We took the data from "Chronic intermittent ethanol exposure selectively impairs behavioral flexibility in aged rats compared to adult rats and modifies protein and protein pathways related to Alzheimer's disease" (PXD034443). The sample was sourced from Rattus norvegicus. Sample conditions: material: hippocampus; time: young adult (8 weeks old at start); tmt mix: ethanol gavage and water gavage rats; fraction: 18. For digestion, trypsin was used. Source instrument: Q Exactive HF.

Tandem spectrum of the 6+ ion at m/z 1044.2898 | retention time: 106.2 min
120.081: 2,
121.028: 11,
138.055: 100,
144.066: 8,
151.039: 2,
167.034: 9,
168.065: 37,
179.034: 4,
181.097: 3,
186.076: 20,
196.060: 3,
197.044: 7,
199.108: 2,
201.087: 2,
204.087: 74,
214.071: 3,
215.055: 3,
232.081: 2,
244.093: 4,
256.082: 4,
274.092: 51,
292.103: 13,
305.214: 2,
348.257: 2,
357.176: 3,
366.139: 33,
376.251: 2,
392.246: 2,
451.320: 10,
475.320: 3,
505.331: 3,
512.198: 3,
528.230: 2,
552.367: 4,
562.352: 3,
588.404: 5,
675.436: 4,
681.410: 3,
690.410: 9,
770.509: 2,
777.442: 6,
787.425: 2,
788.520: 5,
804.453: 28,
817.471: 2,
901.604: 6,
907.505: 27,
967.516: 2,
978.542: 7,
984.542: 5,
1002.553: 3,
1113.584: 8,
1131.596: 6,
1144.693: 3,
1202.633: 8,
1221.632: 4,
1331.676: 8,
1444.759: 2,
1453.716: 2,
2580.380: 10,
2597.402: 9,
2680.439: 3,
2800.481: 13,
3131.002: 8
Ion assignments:
HexNAc fragment oxonium	138.055
HexNAc fragment oxonium	144.066
HexNAc-2H2O oxonium	168.065
HexNAc-H2O oxonium	186.076
int. EA	201.087
HexNAc oxonium	204.087
int. NE	244.093
NeuAc-H2O oxonium	274.092
NeuAc oxonium	292.103
whole tag	305.214
a1+	348.257
int. LNE	357.176
HexHexNAc oxonium	366.139
b1+	376.251
y1+	451.320
b2+	475.320
HexHexNAcFuc oxonium	512.198
y2+	552.367
b3+	588.404
b4+	675.436
y3+	681.410
b5-H2O+	770.509
b5+	788.520
b6+	901.604
y5+	907.505
y6+	978.542
b8+	1144.693
y8+	1221.632
y10+	1453.716
Y0+	2597.402
Y1+	2800.481
ID: (tmtpro)-AVISLLN(HexNAc6Hex7Fuc1NeuAc4)ETMNEAPEETK(tmtpro) - 0.90
Precursor mass error: +2.9 ppm
Intensity explained: 72%
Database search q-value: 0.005
Measured neutral mass: 6259.695 Da
Stretches of unproven order: N7-E8, T9-M10, N11-E12, P14-E15